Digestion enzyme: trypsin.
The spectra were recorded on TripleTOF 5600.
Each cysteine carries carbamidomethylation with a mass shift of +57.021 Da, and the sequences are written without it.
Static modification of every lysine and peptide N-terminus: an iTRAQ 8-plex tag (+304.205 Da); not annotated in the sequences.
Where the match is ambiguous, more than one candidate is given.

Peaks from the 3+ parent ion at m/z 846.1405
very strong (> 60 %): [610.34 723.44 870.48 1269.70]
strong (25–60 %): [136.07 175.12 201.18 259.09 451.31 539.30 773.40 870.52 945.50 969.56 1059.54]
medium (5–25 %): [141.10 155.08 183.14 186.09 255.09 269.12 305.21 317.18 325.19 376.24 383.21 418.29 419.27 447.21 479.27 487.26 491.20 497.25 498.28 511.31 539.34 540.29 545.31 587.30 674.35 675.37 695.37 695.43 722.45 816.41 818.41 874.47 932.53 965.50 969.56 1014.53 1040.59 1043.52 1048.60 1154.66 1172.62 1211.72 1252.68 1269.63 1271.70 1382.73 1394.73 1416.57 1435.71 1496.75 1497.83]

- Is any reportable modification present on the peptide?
  No, none to report.

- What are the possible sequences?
  1) AYAIFVANLPLNATVEQLER, 99%

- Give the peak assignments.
  imm. Y	136.07
y1	175.12
a2	511.31
y4	545.31
b3	610.34
y5	674.35
b4	723.44
y6	773.40
y7	874.47
y8	945.50
b6	969.56
b7	1040.59
y9	1059.54
b8	1154.66
y10	1172.62
y11	1269.70

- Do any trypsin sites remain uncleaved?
  No site was missed.

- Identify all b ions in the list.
  b3, b4, b6, b7 and b8.

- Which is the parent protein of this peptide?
  G3BP-like protein (Ahy_A03g010828, A0A445DNN3), residues 306 to 325; number of other genes with the same peptide: 1.